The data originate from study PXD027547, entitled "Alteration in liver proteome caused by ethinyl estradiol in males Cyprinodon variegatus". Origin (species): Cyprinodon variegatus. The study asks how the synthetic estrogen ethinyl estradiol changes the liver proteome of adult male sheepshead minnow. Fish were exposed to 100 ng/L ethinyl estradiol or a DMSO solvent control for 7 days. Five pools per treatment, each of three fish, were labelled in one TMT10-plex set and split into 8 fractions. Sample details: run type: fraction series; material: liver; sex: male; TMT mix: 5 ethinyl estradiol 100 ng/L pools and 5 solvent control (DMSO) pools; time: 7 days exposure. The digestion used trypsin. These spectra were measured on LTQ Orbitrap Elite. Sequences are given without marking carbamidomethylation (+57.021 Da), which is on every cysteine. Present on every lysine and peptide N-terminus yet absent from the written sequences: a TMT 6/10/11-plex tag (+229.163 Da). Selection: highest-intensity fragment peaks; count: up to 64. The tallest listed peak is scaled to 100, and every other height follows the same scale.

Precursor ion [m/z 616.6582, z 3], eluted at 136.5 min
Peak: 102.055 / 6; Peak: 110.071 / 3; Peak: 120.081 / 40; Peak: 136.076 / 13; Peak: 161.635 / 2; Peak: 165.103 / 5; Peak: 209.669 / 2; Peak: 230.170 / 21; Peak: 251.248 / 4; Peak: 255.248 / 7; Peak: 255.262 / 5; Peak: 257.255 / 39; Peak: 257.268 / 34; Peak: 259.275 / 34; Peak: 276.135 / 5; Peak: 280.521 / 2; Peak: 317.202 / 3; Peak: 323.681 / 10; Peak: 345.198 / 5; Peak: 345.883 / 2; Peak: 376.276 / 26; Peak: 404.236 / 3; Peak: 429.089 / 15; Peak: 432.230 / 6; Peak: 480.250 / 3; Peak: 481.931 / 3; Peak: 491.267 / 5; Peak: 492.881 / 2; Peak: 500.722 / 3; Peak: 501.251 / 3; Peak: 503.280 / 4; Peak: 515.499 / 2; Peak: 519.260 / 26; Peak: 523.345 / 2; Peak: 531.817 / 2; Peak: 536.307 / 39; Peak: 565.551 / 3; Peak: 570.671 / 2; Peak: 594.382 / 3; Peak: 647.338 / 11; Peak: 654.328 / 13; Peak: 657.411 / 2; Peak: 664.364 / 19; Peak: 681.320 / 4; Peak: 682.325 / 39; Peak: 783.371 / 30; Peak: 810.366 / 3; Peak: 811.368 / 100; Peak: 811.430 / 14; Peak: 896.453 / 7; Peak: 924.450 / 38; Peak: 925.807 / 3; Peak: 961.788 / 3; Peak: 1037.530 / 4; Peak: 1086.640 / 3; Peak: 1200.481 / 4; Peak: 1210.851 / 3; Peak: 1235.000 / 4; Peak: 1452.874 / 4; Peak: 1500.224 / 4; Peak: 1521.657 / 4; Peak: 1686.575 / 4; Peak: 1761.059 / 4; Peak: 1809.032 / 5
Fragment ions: 376.276 is y1; 536.307 is y2; 664.364 is y3; 811.430 is y4; 345.198 is b1; 432.230 is b2; 519.260 is b3; 682.325 is b4; 811.368 is b5; 924.450 is b6; 1037.530 is b7; 647.338 is y3-NH3; 501.251 is b3-H2O; 317.202 is a1; 404.236 is a2; 491.267 is a3; 654.328 is a4; 783.371 is a5; 896.453 is a6; 276.135 is FQ internal; 102.055 is imm E; 120.081 is imm F; 136.076 is imm Y; 230.170 is cleaved tag
Sequence: DSSYELLFQCK (very strong, 99%)
Modified residues: only the fixed ones; Chemical formula: C77[13C]8H132N16[15N]2O25S; Bond coverage: 10 of 10; Protein's organism: Cyprinodon variegatus; Precursor neutral mass: 1846.953 Da